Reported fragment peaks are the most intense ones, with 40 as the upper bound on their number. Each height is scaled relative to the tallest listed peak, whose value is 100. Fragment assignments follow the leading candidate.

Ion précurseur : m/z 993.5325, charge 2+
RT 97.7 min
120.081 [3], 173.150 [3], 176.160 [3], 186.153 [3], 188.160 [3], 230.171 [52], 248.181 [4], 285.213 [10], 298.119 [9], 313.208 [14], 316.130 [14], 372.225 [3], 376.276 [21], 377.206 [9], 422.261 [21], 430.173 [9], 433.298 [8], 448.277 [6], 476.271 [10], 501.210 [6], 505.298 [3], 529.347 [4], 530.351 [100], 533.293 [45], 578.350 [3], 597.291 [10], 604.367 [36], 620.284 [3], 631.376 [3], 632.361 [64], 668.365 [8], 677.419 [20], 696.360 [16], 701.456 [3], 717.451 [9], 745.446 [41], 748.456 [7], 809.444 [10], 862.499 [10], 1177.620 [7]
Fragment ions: 376.276 is y(1) | 433.298 is y(2) | 530.351 is y(3) | 677.419 is y(4) | 748.456 is y(5) | 862.499 is y(6) | 1177.620 is y(8) | 377.206 is b(1) | 597.291 is b(3) | 696.360 is b(4) | 809.444 is b(5) | 476.271 is b(2)-CH4SO | 533.293 is b(3)-CH4SO | 632.361 is b(4)-CH4SO | 745.446 is b(5)-CH4SO | 668.365 is a(4) | 430.173 is internal PW[+31.9898]N | 501.210 is internal PW[+31.9898]NA | 120.081 is imm(F) | 230.171 is whole tag
Possible identities: {"[+229.1629]-M[+15.9949]YGVLPW[+31.9898]NAFPGK[+229.1629]": "probable"}
Molecular formula: C88[13C]8H142N18[15N]2O23S; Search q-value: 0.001; From protein: Myelin proteolipid protein (Plp1, P60202); Organism: Mus musculus; Stretches of unproven order: Y2-G3, P6-W7

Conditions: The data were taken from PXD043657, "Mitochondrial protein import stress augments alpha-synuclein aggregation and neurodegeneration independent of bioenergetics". The sample was prepared from Mus musculus. The sample: material: spinal cord, Triton X-100 insoluble fraction; extract: 0.5% Triton X-100 insoluble fraction. Proteolysis: trypsin. Tandem mass spectra were obtained on Orbitrap Fusion Lumos.